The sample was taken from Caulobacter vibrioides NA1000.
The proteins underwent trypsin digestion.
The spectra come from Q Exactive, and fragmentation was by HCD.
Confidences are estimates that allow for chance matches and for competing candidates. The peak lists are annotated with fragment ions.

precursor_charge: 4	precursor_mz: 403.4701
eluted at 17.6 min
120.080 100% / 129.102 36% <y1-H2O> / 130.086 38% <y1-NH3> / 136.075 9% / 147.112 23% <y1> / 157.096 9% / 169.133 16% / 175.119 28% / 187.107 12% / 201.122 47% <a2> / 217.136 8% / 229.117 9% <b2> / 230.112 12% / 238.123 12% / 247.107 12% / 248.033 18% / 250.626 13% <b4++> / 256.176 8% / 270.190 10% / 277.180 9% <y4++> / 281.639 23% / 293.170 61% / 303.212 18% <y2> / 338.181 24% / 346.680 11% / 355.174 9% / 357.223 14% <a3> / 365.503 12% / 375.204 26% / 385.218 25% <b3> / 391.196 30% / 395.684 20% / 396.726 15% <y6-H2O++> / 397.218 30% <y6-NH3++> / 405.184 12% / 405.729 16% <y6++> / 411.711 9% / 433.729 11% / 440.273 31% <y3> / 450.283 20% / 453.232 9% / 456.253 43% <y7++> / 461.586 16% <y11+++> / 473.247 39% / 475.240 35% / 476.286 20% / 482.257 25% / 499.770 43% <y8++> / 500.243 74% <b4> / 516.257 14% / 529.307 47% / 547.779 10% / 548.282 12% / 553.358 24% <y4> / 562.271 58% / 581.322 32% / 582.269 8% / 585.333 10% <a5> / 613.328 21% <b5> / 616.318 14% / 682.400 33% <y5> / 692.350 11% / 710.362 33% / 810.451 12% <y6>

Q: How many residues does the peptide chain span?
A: Its length is 13 residues.

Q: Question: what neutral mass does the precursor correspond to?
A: 1609.851 Da, found by subtracting 1.00728 from the m/z and multiplying the difference by 4.

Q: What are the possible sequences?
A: DLRDLSTQELHRK, very strong, 99%

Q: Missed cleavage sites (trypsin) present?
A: 2 left uncut: after R3 and R12.

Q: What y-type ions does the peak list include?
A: y1, y2, y3, y4, y5, y6, y7, y8 and y11.